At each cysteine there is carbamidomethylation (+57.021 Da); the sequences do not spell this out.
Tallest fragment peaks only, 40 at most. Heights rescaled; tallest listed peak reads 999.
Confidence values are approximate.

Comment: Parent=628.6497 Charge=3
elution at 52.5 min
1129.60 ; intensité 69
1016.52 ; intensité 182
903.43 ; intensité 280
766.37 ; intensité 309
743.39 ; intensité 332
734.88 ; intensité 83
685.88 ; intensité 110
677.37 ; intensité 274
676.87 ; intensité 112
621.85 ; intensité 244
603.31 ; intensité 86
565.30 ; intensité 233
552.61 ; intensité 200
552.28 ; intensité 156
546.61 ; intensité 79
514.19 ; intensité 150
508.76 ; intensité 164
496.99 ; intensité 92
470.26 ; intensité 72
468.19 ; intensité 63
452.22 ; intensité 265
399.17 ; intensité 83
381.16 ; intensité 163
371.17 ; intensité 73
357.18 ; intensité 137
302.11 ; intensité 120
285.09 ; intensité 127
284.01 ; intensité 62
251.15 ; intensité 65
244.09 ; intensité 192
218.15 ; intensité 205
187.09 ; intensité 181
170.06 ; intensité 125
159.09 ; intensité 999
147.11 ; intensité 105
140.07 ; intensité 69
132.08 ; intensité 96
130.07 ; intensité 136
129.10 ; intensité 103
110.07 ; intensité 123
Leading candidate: (-17.03)-QTWDQLLLHYQQEAK (0.99)
PTMs: cyclisation to pyroglutamate on the N-terminus | Intensity explained: 79% | Backbone bonds with an ion: 10 of 14 | From protein: Kinetochore-associated protein DSN1 homolog (DSN1, Q9H410) | Location: 223-237 | Residues the ladder does not order: Q1-W3, Q11-E13
Peak annotations: imm. H (110.07), y1-H2O (129.10), y1 (147.11), imm. W (159.09), y2 (218.15), DQ internal (244.09), LH internal (251.15), WD internal (302.11), DQL internal (357.18), a3 (371.17), b3-H2O (381.16), b3 (399.17), y7^2 (452.22), DQLL internal (470.26), y8^2 (508.76), b4 (514.19), y9^2 (565.30), y5 (603.31), y10^2 (621.85), y11-H2O^2 (676.87), y11-NH3^2 (677.37), y11^2 (685.88), y12-NH3^2 (734.88), y12^2 (743.39), y6 (766.37), y7 (903.43), y8 (1016.52), y9 (1129.60)

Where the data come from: Sample organism: Homo sapiens. Proteolysis was carried out with trypsin. The fragmentation method was HCD.